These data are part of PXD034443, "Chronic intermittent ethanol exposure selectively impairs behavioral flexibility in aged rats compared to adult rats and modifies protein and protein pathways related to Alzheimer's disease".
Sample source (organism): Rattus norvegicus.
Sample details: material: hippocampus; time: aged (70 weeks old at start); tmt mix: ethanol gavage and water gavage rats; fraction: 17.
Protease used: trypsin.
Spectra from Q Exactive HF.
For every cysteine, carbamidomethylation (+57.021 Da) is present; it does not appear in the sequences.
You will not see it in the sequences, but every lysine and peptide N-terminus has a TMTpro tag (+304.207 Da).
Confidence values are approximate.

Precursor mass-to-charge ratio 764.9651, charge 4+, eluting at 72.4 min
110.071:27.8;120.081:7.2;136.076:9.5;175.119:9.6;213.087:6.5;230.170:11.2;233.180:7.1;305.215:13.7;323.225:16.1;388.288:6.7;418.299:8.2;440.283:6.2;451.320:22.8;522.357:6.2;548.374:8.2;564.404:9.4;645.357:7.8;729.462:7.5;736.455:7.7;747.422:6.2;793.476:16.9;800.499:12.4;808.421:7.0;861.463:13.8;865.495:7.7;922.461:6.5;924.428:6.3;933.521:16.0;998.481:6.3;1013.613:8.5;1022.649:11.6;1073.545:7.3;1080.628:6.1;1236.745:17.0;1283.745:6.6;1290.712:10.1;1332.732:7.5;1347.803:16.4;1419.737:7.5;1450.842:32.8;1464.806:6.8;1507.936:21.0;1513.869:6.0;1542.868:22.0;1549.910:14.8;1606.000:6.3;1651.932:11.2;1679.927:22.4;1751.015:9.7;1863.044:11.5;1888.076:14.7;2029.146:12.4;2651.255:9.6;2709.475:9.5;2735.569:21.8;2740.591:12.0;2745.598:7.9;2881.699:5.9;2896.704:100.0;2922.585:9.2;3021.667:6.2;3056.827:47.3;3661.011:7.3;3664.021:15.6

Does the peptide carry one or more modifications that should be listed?
No, none to report.

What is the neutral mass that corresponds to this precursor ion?
3055.831 Da, found by subtracting 1.00728 from the m/z and multiplying the difference by 4.

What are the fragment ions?
451.320: y1, 564.404: y2, 736.455: y4, 865.495: y5, 1507.936: y8, 418.299: b1, 1022.649: b4, 1236.745: b6, 1450.842: b8, 1549.910: b9, 793.476: b14^3, 3056.827: prec, 305.215: whole tag

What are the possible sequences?
IKGDVDVDVPKLEGDLK
Estimated confidence: 0.99

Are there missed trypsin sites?
Uncut after K2 and K11; total 2.